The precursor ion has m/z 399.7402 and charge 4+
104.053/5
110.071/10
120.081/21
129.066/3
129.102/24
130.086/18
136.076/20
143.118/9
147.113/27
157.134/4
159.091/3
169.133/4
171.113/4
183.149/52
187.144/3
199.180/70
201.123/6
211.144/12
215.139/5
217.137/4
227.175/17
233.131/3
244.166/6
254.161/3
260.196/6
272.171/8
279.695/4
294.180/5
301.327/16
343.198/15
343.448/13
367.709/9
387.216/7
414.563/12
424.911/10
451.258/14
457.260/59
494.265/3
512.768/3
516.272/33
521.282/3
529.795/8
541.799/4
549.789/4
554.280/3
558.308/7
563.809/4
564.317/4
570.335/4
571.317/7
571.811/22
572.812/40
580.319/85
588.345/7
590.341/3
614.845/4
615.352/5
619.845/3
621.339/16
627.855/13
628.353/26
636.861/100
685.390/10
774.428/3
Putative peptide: LLPLTQRWPRTSK
Probability: 0.99
Also possible: n/a
Molecular formula: C73H122N22O18; Mass error: +0.6 ppm; Explained intensity: 67%; Backbone bonds with an ion: 7 of 12; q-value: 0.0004; From protein: Mitochondrial uncoupling protein 4 (Slc25a27, Q9D6D0); Residues: 9-21; Species: Mus musculus; Order not shown by the fragments: Q6-R7, P9-S12
Peak annotations: 129.10 [y1-H2O] | 130.09 [y1-NH3] | 147.11 [y1] | 159.09 [W immonium] | 183.15 [internal LP-CO] | 187.14 [internal LT-CO] | 199.18 [a2] | 211.14 [internal LP] | 215.14 [internal LT] | 227.18 [b2] | 254.16 [internal PR] | 343.20 [y11⁴⁺] | 343.45 [y11⁴⁺ 13C] | 387.22 [y9³⁺] | 424.91 [y10³⁺] | 457.26 [y11³⁺] | 521.28 [y8-NH3²⁺] | 529.80 [y8²⁺] | 570.34 [y5-H2O] | 571.32 [y5-NH3] | 571.81 [y9-NH3²⁺] | 580.32 [y9²⁺] | 588.35 [y5] | 627.86 [y10-H2O²⁺] | 628.35 [y10-NH3²⁺] | 636.86 [y10²⁺] | 685.39 [y11²⁺] | 774.43 [y6]

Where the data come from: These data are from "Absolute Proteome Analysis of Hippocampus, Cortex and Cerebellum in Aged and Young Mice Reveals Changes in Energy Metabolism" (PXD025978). This sample is of Mus musculus origin. Sample conditions: strain: C57BL/10J; extract: SDS lysate, MED FASP LysC and trypsin digest. Enzyme used for proteolysis: trypsin. Acquisition details: instrument Q Exactive HF, fragmentation HCD.